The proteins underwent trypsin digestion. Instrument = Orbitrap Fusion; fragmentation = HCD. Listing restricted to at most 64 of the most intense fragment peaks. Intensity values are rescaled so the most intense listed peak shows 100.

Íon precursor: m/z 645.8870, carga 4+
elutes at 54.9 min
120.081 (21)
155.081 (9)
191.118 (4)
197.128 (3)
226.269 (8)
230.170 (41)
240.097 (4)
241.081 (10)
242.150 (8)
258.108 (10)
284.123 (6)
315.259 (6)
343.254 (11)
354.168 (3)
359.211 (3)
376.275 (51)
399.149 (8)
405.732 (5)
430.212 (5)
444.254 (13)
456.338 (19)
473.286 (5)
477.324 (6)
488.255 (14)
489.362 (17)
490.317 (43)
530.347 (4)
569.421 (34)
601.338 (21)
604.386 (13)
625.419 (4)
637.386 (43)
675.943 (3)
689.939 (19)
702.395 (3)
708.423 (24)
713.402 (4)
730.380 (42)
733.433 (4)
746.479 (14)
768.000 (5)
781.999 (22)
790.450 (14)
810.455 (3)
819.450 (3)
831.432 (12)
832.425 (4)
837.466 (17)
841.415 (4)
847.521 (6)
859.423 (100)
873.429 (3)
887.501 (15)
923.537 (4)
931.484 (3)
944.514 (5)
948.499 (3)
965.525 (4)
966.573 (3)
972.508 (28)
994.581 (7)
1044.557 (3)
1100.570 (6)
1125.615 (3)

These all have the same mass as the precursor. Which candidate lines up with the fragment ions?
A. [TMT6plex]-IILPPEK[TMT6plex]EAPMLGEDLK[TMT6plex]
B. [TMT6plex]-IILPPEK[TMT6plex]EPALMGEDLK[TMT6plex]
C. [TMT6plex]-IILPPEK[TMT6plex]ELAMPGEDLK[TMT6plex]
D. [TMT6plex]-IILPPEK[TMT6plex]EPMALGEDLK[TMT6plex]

Which one? C, [TMT6plex]-IILPPEK[TMT6plex]ELAMPGEDLK[TMT6plex]. Matched b and y ions: 10 for A, 10 for B, 15 for C and 10 for D.

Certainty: confident
Fragment annotation:
y_1	376.275
y_2	489.362
y_3	604.386
y_4	733.433
y_5	790.450
y_6	887.501
y_6²⁺	444.254
b_1	343.254
b_2	456.338
b_3	569.421
b_7²⁺	625.419
b_8²⁺	689.939
b_9²⁺	746.479
b_10²⁺	781.999
b_11²⁺	847.521
a_1	315.259
PGE internal	284.123
PGED internal	399.149
PEK[TMT6plex]E internal	713.402
PPEK[TMT6plex]E internal	810.455
PPEK[TMT6plex]EL internal	923.537
intact tag	230.170